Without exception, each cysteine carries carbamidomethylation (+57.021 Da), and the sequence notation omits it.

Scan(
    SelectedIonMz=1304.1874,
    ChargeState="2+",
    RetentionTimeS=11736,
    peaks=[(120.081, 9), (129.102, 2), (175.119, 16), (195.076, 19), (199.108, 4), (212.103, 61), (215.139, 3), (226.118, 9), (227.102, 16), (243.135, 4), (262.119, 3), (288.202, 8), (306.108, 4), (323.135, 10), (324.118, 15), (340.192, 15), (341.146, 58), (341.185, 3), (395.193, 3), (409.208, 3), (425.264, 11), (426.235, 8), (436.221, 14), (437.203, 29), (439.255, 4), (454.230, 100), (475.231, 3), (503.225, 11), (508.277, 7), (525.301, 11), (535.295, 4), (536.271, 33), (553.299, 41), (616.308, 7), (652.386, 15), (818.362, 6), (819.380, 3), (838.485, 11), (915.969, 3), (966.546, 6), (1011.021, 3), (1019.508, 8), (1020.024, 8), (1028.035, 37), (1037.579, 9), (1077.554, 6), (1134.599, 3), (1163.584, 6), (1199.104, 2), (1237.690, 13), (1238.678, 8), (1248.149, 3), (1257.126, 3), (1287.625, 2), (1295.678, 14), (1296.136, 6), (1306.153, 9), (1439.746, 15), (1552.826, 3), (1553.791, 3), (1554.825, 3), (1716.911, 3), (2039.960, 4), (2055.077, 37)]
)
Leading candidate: NPELVPQNYISDSLAQSVVQHLR 99%
Mods: none | Calculated monoisotopic mass: 2606.3453 Da | Intensity explained: 84% | Cleavages seen: 15 of 22 | Order not fixed by the main ion series: N1-P2, P6-Y9, S11-D12, S13-L14, S17-V18
Peak identities:
175.119	y1
195.076	b2-NH3
199.108	internal-PE-CO
212.103	b2
215.139	internal-EL-CO
226.118	internal-PQ
227.102	internal-PE
243.135	internal-EL
288.202	y2
323.135	b3-H2O
324.118	b3-NH3
341.146	b3
425.264	y3
426.235	a4
436.221	b4-H2O
437.203	b4-NH3
439.255	internal-PELV
454.230	b4
503.225	internal-PQNY
525.301	a5
535.295	b5-H2O
536.271	b5-NH3
553.299	b5
616.308	internal-PQNYI
652.386	y5
838.485	y7
966.546	y8
1019.508	y18-NH3(2+)
1028.035	y18(2+)
1037.579	y9
1077.554	y19(2+)
1237.690	y11
1295.678	precursor-NH3(2+)
1439.746	y13
1552.826	y14
2055.077	b19

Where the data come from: The material is from Homo sapiens. Conditions of this sample: method: Q Exactive, LC-MS/MS. Digestion: trypsin. Tandem mass spectra were obtained by HCD.